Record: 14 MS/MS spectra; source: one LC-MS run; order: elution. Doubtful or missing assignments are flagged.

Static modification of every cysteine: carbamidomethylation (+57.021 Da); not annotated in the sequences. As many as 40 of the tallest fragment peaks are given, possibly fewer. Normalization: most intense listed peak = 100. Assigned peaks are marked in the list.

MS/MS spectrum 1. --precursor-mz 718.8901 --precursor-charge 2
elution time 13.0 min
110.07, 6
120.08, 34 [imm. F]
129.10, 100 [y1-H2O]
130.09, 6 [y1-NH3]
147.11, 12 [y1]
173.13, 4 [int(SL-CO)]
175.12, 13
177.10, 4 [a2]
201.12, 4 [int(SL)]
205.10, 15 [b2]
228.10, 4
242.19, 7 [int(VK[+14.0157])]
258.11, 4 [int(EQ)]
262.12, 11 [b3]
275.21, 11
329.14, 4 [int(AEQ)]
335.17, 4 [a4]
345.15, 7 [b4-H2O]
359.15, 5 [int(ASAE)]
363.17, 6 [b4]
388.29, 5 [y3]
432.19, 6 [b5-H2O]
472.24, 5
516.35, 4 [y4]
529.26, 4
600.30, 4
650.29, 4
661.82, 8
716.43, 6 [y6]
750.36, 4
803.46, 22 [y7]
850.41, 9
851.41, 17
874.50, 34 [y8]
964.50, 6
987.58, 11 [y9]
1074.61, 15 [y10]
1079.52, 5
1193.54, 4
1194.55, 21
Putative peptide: FGGTSLASAEQVK[+14.0157]K
ID confidence: 45%
Competing matches: FGGTSLASAE[+14.0157]QVKK 10%
Neutral mass: 1435.766 Da

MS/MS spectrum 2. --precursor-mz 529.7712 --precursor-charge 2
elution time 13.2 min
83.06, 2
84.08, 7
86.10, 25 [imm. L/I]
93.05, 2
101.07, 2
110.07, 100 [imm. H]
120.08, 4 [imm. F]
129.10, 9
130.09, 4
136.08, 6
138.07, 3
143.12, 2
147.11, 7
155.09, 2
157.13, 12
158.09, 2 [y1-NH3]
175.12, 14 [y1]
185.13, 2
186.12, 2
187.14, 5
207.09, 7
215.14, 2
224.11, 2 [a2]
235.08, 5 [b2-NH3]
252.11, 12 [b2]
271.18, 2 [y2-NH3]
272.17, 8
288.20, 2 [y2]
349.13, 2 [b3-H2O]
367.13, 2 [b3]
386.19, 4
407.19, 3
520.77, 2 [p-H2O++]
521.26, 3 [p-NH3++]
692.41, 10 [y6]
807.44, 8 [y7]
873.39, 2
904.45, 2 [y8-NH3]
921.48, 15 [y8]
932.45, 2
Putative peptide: HNN[+0.9840]GTFVLR
ID confidence: 99%
Theoretical neutral mass: 1057.5305 Da
From protein: Glutamate--tRNA ligase (gltX, F4LWU9)
Protein's organism: Tepidanaerobacter acetatoxydans
Neutral mass: 1057.528 Da

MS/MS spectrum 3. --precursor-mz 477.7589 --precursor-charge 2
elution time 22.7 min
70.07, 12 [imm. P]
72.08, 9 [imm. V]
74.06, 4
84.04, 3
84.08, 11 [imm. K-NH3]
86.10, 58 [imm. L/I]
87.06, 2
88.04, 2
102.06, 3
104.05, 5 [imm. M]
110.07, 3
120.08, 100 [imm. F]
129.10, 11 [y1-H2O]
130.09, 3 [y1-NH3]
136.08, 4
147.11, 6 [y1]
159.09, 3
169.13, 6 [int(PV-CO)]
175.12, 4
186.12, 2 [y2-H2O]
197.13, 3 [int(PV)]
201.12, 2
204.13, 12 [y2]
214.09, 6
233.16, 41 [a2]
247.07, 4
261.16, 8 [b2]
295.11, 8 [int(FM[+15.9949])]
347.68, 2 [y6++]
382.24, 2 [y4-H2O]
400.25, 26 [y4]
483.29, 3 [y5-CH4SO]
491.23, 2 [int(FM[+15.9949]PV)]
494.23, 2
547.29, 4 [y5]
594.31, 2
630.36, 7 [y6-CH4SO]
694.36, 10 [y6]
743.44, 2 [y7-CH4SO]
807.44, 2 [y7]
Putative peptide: FLFM[+15.9949]PVGK
ID confidence: 99%
Theoretical neutral mass: 953.5045 Da
From protein: Fe-S oxidoreductase (COPRO5265_1239, B5Y9U8)
Protein's organism: Coprothermobacter proteolyticus
Neutral mass: 953.503 Da

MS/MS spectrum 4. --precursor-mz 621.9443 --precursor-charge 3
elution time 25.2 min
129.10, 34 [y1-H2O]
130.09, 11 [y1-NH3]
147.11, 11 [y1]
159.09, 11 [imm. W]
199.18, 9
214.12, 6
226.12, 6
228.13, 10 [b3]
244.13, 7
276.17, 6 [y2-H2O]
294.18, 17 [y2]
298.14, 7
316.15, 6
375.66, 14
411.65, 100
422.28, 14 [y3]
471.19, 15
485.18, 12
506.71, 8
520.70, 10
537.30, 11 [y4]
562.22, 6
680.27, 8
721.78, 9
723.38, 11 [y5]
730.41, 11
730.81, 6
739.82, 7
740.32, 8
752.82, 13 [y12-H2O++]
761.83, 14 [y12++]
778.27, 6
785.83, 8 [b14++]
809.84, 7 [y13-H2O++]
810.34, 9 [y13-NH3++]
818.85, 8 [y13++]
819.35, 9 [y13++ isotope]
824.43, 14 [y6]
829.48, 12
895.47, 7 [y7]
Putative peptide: AGVNPETDFATWDKFK with a calcium ion in place of two protons (+37.947 Da) (unlocalised)
ID confidence: 90%
From protein: Extracellular solute-binding protein family 1 (Cthe_1020, A3DE73)
Protein's organism: Acetivibrio thermocellus
Neutral mass: 1862.811 Da

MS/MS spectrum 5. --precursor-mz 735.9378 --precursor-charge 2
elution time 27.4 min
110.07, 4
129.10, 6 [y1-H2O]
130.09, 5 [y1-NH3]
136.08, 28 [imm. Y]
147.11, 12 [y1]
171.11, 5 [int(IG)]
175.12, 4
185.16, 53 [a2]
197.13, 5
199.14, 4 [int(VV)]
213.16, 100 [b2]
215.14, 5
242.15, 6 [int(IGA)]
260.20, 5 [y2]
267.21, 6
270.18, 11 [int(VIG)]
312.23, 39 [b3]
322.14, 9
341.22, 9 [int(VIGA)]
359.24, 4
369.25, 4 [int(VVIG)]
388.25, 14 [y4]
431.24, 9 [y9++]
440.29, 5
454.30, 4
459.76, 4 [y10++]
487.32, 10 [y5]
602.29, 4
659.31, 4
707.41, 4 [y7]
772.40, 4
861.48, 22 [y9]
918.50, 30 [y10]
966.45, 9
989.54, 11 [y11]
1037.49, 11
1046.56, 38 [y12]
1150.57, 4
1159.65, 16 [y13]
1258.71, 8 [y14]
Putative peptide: IVVIGAGPGGYVGAIK
ID confidence: 75%
Neutral mass: 1469.861 Da

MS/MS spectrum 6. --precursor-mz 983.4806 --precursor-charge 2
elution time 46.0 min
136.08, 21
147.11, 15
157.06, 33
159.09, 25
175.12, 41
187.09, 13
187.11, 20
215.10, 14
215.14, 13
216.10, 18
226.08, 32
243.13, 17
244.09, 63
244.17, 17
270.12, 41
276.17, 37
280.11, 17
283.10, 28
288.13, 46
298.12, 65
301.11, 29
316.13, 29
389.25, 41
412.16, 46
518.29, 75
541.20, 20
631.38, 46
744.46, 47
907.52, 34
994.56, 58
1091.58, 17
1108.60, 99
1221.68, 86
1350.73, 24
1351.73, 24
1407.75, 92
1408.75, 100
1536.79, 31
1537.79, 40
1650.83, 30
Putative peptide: unknown
Neutral mass: 1964.947 Da

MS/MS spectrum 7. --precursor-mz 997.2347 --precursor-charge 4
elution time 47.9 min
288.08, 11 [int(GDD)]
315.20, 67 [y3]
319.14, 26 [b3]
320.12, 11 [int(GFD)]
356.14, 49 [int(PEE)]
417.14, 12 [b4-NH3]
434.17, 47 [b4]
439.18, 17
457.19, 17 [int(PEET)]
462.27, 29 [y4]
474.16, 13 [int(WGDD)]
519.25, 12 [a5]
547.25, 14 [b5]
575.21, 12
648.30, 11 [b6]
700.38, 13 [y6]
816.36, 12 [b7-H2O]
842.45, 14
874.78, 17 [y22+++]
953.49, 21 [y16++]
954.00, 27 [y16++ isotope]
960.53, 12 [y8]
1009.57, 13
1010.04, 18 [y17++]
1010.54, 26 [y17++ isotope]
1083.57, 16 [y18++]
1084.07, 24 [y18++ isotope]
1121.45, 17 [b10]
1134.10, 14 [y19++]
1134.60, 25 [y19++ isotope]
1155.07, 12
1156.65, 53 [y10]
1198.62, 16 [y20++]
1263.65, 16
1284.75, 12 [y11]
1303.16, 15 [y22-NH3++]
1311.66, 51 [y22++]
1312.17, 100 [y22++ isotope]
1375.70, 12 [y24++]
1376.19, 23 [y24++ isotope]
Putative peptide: NGFDITWGDDLGAPEETFLSNQYEKPVFLTHFPAK via the M+2 peak
ID confidence: 99%
Theoretical neutral mass: 3982.9054 Da
From protein: Asparagine--tRNA ligase (asnS, B5Y849)
Protein's organism: Coprothermobacter proteolyticus
Neutral mass: 3984.910 Da (M+2 peak)

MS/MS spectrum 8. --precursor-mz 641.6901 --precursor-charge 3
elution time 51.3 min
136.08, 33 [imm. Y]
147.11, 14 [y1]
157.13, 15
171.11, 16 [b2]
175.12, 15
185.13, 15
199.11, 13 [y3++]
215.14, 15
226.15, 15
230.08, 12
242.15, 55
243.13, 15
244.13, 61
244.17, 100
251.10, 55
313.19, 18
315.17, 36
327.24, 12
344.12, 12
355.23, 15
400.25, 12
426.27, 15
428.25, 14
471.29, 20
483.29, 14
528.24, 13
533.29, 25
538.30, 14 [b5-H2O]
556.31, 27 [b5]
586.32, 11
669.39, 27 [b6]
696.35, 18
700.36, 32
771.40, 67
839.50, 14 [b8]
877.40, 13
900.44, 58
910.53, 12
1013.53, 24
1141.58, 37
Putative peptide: GIVER[+0.9840]IGLDKPFLSYSK
ID confidence: 35%
Neutral mass: 1922.048 Da

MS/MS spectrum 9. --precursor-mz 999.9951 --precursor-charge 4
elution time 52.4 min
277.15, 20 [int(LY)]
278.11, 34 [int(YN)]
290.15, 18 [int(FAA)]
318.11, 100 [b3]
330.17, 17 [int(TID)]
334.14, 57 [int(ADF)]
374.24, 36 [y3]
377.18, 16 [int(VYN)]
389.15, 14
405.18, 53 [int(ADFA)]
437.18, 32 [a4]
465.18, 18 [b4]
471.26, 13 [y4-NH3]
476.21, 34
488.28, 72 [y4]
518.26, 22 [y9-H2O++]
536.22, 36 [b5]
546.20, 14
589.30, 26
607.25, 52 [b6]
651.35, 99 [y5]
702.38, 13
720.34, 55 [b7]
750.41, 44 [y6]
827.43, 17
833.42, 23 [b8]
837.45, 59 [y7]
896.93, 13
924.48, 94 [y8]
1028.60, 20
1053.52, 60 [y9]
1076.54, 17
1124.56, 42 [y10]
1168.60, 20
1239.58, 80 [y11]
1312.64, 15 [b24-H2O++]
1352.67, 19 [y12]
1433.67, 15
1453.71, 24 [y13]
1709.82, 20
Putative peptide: MADFAALLGDNFDEKDKNGVLYLTIDAESSVYNINK via the M+3 peak
ID confidence: 70%
Competing matches: MADFAALLGDNFDEKDKN[+0.9840]GVLYLTIDAESSVYNINK via the M+2 peak 15%
From protein: Copper amine oxidase-like domain-containing protein (Cthe_1912, A3DGQ2)
Protein's organism: Acetivibrio thermocellus
Neutral mass: 3995.951 Da (M+3 peak)

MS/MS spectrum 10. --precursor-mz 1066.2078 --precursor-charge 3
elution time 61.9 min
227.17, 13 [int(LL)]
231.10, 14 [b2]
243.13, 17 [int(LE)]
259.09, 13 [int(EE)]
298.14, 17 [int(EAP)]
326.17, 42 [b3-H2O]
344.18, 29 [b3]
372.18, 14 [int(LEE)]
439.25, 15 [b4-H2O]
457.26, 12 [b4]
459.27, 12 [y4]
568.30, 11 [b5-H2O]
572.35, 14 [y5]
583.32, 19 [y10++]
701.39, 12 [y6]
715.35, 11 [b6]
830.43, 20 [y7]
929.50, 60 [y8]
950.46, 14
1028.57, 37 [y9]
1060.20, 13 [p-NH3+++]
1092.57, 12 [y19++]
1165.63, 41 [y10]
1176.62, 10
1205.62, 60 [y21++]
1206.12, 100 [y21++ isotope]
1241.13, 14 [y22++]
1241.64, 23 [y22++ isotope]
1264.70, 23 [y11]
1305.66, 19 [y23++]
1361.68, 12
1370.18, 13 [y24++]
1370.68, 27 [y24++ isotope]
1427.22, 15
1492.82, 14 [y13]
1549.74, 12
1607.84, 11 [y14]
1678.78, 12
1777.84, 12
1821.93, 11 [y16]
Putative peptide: ETLLEEAPEAYKDVDEVVHVVEELGLNR via the M+1 peak
ID confidence: 99%
Theoretical neutral mass: 3194.5983 Da
From protein: tRNA-splicing ligase RtcB (rtcB, B5Y888)
Protein's organism: Coprothermobacter proteolyticus
Neutral mass: 3195.602 Da (M+1 peak)

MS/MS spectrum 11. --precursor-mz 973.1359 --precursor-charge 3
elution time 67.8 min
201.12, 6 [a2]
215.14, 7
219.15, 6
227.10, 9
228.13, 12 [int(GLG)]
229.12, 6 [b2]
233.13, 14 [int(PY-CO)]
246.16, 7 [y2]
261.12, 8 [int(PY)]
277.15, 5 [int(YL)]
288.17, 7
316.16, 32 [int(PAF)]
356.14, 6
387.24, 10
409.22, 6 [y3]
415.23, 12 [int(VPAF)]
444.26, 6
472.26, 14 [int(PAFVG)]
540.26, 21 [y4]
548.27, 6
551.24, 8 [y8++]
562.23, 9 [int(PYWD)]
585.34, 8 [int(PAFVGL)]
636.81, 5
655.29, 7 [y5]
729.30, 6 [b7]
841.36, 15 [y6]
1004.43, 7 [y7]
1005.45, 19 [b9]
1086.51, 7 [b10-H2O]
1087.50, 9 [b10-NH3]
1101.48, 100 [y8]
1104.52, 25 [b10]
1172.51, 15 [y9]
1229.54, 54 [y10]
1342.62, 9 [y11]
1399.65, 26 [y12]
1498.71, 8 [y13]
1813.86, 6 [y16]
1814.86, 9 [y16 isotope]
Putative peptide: VEDNN[+0.9840]GVYLVPAFVGLGAPYWDMYAR
ID confidence: 85%
Competing matches: VEDN[+0.9840]NGVYLVPAFVGLGAPYWDMYAR 15%
Theoretical neutral mass: 2916.3793 Da
From protein: Glycerol kinase (glpK, F4LVR2)
Protein's organism: Tepidanaerobacter acetatoxydans
Neutral mass: 2916.386 Da

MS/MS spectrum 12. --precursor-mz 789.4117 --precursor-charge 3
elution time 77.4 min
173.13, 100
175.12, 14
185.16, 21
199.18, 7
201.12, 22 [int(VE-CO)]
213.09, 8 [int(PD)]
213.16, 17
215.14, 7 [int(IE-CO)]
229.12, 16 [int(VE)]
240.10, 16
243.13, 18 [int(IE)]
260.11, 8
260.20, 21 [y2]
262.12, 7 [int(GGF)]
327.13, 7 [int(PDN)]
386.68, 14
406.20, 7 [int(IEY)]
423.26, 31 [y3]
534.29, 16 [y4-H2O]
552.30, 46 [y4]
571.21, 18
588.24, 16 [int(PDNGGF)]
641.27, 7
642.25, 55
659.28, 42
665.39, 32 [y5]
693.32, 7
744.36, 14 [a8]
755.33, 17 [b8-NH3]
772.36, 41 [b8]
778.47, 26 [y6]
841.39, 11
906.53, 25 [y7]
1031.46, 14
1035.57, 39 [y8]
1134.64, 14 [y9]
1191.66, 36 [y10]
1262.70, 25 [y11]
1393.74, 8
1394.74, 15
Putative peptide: AIPDNGGFAIM[+15.9949]AGVEQLIEYLK via the M+1 peak
ID confidence: 95%
Theoretical neutral mass: 2364.2035 Da
From protein: Nicotinate phosphoribosyltransferase (SAMN05660923_02432, A0A1H3CAE9)
Protein's organism: Tepidimicrobium xylanilyticum
Neutral mass: 2365.213 Da (M+1 peak)

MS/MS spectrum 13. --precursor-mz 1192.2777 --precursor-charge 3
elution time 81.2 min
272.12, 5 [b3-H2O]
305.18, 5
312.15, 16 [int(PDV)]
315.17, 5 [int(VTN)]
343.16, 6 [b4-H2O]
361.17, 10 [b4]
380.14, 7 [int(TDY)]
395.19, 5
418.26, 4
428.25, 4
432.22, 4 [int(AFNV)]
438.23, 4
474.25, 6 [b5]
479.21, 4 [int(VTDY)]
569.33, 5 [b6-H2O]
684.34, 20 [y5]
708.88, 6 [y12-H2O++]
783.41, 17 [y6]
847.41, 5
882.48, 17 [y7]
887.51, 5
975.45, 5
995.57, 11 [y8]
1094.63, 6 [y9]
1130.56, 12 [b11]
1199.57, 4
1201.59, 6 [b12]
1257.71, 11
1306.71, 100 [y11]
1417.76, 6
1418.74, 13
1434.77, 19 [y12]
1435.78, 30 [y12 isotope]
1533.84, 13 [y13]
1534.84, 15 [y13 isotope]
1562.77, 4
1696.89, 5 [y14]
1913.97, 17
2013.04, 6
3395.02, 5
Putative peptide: TSTALLEVDEAAFNVVTDYVQPDVLVVTNFFR via the M+2 peak
ID confidence: 65%
Competing matches: TSTALLEVDEAAFN[+0.9840]VVTDYVQPDVLVVTNFFR via the M+1 peak 25%
From protein: Lipid II isoglutaminyl synthase (glutamine-hydrolyzing) subunit MurT (murT, A3DCJ9)
Protein's organism: Acetivibrio thermocellus
Neutral mass: 3573.811 Da (M+2 peak)

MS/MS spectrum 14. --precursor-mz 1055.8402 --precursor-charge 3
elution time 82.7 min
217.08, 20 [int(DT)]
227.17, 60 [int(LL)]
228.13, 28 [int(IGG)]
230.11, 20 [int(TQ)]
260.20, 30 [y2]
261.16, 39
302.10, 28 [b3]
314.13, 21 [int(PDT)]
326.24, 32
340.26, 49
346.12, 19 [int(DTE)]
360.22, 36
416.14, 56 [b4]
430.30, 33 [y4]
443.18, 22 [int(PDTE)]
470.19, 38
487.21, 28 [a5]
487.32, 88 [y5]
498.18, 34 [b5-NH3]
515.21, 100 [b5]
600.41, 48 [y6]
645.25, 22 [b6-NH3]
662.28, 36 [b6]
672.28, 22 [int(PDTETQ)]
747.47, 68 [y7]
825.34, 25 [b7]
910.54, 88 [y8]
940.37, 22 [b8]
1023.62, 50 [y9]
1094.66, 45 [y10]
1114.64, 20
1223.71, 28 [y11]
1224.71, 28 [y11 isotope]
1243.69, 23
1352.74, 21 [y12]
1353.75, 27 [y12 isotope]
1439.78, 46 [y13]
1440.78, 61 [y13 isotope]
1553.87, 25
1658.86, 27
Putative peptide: DGENVFYDPDTETQLSEEALYFIGGLLK via the M+2 peak
ID confidence: 98%
Theoretical neutral mass: 3162.4921 Da
From protein: Glutamine synthetase (glnA, O27612)
Protein's organism: Methanothermobacter thermautotrophicus
Neutral mass: 3164.499 Da (M+2 peak)

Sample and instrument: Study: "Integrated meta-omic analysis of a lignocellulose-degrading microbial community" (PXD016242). A cellulose-degrading, methane-producing microbial consortium (SEM1b) enriched from a biogas reactor was grown on spruce cellulose and sampled over its life cycle at eight time points in triplicate flasks. Metaproteomics, with metatranscriptomics and metabolomics, was used to estimate absolute protein and RNA levels and protein-to-RNA ratios per population over time. Recorded for this sample: organism: SEM1b microbial consortium (Ruminiclostridium thermocellum, Coprothermobacter proteolyticus, Methanothermobacter thermautotrophicus and others); material: cells from culture; medium: spruce cellulose medium; time: 18 h. The digesting enzyme was trypsin. Acquisition: HCD on Q Exactive.